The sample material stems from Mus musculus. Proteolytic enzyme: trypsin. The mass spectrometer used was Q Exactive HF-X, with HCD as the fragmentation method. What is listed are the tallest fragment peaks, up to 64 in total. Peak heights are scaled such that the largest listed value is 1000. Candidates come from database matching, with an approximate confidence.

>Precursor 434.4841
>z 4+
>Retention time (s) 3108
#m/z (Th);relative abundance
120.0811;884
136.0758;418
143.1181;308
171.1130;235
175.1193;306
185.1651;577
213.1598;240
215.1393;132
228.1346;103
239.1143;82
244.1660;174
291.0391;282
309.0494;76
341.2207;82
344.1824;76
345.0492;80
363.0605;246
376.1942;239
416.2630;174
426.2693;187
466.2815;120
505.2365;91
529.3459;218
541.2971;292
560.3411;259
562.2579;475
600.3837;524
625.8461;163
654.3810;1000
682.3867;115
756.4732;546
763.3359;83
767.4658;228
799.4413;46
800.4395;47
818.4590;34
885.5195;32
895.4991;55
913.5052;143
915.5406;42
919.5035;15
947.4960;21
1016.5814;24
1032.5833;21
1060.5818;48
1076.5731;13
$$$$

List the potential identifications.
LTQVLRDSFIGENSR
Match confidence: firm, 99%
Runners-up: none in contention

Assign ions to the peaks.
- 120.08: immonium F
- 175.12: y1
- 215.14: b2
- 341.22: int QVL
- 376.19: y3
- 505.24: y4
- 562.26: y5
- 885.52: a8
- 895.50: b8-H2O
- 913.51: b8
- 1032.58: a9
- 1060.58: b9

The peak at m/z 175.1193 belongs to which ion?
Peak at m/z 175.1193, assigned y1: the last residue (R), charge 1+.